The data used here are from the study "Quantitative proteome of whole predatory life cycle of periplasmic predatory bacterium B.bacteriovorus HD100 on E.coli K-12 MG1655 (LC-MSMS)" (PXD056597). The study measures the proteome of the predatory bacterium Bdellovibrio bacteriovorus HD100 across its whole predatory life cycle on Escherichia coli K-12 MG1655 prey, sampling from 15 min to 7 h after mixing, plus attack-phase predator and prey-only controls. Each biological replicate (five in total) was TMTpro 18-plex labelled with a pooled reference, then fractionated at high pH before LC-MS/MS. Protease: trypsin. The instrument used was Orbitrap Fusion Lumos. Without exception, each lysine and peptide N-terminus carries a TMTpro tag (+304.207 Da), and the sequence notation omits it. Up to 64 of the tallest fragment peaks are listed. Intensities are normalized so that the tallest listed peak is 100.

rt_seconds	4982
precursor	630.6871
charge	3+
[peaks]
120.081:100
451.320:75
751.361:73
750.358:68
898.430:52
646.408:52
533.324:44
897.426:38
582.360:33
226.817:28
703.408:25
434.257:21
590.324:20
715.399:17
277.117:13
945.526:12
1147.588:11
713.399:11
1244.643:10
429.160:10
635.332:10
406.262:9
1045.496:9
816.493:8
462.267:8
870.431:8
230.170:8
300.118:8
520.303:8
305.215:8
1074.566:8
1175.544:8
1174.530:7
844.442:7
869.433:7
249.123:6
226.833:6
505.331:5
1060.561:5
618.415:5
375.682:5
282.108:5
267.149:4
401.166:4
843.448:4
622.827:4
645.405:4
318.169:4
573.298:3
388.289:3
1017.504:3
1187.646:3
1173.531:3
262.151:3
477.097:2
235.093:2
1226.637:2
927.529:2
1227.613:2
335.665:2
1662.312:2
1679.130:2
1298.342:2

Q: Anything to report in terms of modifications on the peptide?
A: No, nothing to report.

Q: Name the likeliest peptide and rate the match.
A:
#1 EVIPSDELLQSLSR (0.99)

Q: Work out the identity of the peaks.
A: 262.15 y2; 282.11 int PSD-H2O; 300.12 int PSD; 305.22 cleaved tag; 406.26 a1; 429.16 int PSDE; 434.26 b1; 462.27 y4; 505.33 a2; 533.32 b2; 573.30 y5-NH3; 590.32 y5; 618.42 a3; 622.83 y11++; 646.41 b3; 703.41 y6; 816.49 y7; 927.53 y8-H2O; 945.53 b6; 1060.56 y9; 1074.57 b7; 1147.59 y10; 1187.65 b8; 1226.64 y11-H2O; 1227.61 y11-NH3; 1244.64 y11
Probably mixed in: TNDDFFEMMK, 3+, precursor 629.32. Ions: 451.32 y1; 520.30 b2; 582.36 y2; 635.33 b3; 713.40 y3; 750.36 b4; 897.43 b5; 1173.53 b7